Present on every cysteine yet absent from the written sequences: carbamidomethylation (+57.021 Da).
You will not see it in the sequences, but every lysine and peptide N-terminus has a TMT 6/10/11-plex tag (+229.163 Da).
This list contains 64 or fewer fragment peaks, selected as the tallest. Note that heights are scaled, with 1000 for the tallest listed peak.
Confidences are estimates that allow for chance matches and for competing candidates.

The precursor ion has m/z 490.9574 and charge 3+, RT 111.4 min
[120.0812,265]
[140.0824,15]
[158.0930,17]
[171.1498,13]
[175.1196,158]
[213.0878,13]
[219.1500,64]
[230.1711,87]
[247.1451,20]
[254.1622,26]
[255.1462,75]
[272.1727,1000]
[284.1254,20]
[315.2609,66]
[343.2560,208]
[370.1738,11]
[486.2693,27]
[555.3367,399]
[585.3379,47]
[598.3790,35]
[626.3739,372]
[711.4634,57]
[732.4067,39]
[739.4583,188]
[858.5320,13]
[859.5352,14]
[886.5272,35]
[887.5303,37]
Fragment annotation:
175.1196,y1
272.1727,y2
486.2693,y4
585.3379,y5
732.4067,y6
343.2560,b1
555.3367,b3
626.3739,b4
739.4583,b5
886.5272,b6
158.0930,y1-17
254.1622,y2-18
255.1462,y2-17
370.1738,y3-17
315.2609,a1
598.3790,a4
711.4634,a5
858.5320,a6
213.0878,int(PD)
219.1500,int(FV-28)
247.1451,int(FV)
284.1254,int(PDA)
120.0812,F immonium
230.1711,intact tag
859.5352,a6 13C
887.5303,b6 13C
Best candidate: LPDALFVVDPR
Conf.: 99%
Modified residues: only the fixed ones
Monoisotopic mass: 1469.8445 Da
Precursor error: +4.0 ppm
Intensity explained: 99%
Source protein: Small ribosomal subunit protein uS2 (rpsB, B8FRG5)
Residues: 157-167
Neutral mass: 1469.850 Da

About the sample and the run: Sample species: Desulfitobacterium hafniense DCB-2. Proteolytic enzyme: trypsin. Instrument: Orbitrap Fusion Lumos (fragmentation by HCD).